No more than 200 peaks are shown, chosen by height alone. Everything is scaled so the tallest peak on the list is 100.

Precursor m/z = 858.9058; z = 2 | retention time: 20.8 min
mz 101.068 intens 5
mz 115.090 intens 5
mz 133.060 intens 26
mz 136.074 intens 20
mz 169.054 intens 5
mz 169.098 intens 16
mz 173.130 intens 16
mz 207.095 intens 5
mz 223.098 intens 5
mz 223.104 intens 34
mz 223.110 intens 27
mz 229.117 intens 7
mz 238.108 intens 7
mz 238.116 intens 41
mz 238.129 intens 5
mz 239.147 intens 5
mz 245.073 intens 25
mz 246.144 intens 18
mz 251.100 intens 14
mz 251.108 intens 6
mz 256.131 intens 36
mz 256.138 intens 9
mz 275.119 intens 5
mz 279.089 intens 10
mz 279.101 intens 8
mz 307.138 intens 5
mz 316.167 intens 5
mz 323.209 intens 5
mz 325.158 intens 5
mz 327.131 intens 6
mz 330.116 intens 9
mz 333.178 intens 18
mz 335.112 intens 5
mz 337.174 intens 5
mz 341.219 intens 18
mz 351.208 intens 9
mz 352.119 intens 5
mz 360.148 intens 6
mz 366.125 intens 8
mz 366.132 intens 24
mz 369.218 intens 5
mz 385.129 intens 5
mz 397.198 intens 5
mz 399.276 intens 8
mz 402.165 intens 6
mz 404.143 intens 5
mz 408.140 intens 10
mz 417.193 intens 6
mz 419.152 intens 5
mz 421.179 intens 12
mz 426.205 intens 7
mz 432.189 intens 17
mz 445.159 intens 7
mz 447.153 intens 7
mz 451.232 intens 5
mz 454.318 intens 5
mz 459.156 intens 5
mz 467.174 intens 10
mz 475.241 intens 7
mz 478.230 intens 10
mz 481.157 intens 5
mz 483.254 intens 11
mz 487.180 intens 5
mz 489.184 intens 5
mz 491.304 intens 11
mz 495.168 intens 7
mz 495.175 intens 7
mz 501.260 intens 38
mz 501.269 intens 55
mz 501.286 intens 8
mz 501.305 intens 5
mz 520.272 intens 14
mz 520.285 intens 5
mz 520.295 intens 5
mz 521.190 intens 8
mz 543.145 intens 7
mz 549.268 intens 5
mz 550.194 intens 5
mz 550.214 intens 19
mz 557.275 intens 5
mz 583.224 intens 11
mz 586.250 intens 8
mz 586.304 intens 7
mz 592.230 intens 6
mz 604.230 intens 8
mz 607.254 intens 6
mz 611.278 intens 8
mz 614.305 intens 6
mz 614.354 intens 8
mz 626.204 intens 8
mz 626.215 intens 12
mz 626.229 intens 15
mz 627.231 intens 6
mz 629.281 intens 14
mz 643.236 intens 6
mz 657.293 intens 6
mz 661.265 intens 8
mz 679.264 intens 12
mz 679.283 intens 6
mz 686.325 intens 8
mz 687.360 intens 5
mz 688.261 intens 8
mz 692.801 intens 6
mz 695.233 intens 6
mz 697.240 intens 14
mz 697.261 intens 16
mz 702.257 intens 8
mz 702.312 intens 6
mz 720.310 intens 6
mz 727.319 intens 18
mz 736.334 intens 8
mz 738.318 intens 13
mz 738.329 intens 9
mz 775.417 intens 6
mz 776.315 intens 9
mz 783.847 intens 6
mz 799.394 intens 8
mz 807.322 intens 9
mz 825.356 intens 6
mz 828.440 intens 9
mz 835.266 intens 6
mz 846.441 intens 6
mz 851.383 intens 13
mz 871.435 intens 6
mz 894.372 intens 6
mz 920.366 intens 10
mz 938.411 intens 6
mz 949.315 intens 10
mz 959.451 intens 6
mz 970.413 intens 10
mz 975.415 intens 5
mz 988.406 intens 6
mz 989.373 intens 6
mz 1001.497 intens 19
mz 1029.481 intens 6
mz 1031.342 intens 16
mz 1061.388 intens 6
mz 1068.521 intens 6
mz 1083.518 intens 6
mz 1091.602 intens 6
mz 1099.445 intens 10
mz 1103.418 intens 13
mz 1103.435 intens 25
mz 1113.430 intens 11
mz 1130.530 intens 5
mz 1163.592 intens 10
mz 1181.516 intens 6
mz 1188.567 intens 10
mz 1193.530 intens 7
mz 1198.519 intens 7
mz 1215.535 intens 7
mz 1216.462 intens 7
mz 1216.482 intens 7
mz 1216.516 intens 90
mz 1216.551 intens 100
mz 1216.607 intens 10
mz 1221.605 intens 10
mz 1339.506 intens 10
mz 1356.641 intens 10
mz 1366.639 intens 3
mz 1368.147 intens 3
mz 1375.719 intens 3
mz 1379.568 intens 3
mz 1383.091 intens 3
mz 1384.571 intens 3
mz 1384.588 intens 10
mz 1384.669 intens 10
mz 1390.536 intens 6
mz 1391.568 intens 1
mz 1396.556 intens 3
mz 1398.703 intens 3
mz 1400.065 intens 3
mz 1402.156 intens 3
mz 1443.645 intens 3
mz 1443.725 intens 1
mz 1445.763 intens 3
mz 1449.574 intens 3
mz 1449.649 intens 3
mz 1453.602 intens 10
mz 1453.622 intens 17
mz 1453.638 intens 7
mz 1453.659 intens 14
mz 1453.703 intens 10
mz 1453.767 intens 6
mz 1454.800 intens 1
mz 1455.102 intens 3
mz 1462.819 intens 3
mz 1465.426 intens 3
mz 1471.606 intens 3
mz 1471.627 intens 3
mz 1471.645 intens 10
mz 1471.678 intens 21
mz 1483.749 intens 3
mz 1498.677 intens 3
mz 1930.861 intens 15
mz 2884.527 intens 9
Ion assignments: 133.060 [y1]; 136.074 [immonium Y]; 223.110 [a2]; 229.117 [y2-NH3]; 238.116 [internal-PAS-H2O]; 246.144 [y2]; 251.100 [b2]; 256.131 [internal-PAS]; 333.178 [y3]; 366.132 [b3]; 369.218 [internal-LPAS]; 408.140 [internal-YDE]; 447.153 [internal-DEMA]; 467.174 [a4]; 478.230 [internal-AKYD]; 483.254 [y5-H2O]; 495.175 [b4]; 501.269 [y5]; 520.272 [internal-KYDL]; 614.354 [y6]; 626.215 [b5]; 657.293 [b11(2+)]; 692.801 [b12(2+)]; 697.240 [b6]; 727.319 [b13-H2O(2+)]; 736.334 [b13(2+)]; 783.847 [b14-H2O(2+)]; 807.322 [b7-H2O]; 825.356 [b7]; 970.413 [b8-H2O]; 988.406 [b8]; 1091.602 [y10]; 1103.435 [b9]; 1198.519 [b10-H2O]; 1216.516 [b10]; 1384.588 [b12]; 1443.645 [a13]; 1449.649 [y13-NH3]; 1453.638 [b13-H2O]; 1471.645 [b13]
Plausible peptides:
1. SYDEMAKYDLPASIN (99%)
Modifications: none
Intensity explained: 32%
Cleavages seen: 13 of 14
Observed mass: 1715.797 Da
Order not fixed by the main ion series: S1-Y2

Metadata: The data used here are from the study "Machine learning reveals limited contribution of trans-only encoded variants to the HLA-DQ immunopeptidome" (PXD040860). Material from Homo sapiens was analysed. Recorded for this sample: run type: fraction series; strain: IHW09061; material: HLA-homozygous B lymphoblastoid cells; medium: RPMI with 15% fetal bovine serum and sodium pyruvate; extract: HLA-DQ-bound peptides (SPVL3 antibody affinity eluate); fraction: RP-HPLC fraction 21. The experiment did not involve protease digestion of the sample. Instrument: TripleTOF 5600.